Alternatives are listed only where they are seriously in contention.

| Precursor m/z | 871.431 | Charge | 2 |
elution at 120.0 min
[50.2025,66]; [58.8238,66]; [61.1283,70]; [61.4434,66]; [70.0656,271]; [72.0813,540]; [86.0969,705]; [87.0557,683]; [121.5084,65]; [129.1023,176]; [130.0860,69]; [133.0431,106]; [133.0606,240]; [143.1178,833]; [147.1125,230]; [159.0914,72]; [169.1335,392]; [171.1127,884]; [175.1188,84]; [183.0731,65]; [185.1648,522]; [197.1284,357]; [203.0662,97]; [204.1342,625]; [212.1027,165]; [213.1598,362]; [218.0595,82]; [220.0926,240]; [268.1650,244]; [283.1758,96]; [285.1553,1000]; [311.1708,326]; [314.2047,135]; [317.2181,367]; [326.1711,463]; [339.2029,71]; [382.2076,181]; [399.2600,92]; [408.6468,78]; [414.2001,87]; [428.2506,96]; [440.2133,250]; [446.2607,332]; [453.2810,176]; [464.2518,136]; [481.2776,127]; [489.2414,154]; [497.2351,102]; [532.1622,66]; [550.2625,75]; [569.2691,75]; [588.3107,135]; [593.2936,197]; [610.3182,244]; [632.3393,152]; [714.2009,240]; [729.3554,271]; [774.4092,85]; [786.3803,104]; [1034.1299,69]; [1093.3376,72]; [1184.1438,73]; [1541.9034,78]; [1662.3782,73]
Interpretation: GINPVEGWDAAWELGK
Reliability: 0.99
Molecular formula: C80H116N20O24; Calculated monoisotopic mass: 1740.8471 Da; Explained intensity: 72%; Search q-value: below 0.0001; Protein's organism: Cryptococcus neoformans; Residues the ladder does not order: G1-I2, G7-D9
Peak assignments:
Imm-P 70.0656
Imm-V 72.0813
Imm-L/I 86.0969
Imm-N 87.0557
y1-H2O 129.1023
y1-NH3 130.0860
a2 143.1178
y1 147.1125
Imm-W 159.0914
internal PV-CO 169.1335
b2 171.1127
internal PV 197.1284
y2 204.1342
internal NP 212.1027
b3 285.1553
internal NPV 311.1708
y3 317.2181
internal PVE 326.1711
b4 382.2076
y4-H2O 428.2506
internal NPVE 440.2133
y4 446.2607
a5 453.2810
b5-NH3 464.2518
b5 481.2776
internal PVEGW 569.2691
b6-NH3 593.2936
b6 610.3182
y5 632.3393
y13++ 729.3554
y7 774.4092
y14++ 786.3803

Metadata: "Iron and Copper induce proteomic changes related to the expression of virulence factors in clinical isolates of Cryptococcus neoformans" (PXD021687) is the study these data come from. The sample was sourced from Cryptococcus neoformans VNI. Proteins were subjected to digestion with trypsin. The instrument was Q Exactive HF.